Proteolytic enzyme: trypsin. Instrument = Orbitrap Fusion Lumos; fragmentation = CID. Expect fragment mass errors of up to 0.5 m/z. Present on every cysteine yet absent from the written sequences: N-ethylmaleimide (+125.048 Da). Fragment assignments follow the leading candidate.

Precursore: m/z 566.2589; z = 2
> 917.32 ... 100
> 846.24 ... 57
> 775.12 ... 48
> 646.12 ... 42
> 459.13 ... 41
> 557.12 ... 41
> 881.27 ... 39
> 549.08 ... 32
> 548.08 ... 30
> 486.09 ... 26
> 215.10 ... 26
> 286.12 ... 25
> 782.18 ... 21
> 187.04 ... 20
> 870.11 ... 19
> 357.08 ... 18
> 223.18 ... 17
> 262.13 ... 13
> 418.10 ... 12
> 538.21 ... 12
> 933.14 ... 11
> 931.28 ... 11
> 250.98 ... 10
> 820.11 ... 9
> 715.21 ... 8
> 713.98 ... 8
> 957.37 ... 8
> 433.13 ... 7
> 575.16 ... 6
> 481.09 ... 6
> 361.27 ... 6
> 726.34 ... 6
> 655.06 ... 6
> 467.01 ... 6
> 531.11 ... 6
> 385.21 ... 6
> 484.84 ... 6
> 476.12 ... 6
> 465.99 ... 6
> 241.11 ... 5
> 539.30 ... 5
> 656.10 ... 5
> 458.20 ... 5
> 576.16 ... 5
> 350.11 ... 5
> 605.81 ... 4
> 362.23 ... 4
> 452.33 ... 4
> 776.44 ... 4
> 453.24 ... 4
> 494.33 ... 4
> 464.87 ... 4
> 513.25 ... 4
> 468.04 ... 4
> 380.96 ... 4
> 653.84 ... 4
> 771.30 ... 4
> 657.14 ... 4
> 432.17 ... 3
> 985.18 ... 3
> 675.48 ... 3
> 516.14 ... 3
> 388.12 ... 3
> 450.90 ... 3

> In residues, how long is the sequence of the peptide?
10 amino acid residues.

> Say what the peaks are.
* 262.13 = y2+
* 361.27 = y3+
* 418.10 = y4+
* 646.12 = y5+
* 775.12 = y6+
* 846.24 = y7+
* 917.32 = y8+
* 459.13 = y8++
* 215.10 = b2+
* 286.12 = b3+
* 357.08 = b4+
* 486.09 = b5+
* 771.30 = b7+
* 870.11 = b8+
* 957.37 = b9+
* 187.04 = a2+
* 557.12 = precursor-H2O++

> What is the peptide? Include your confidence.
* DVAAECGVSR | confident, 99%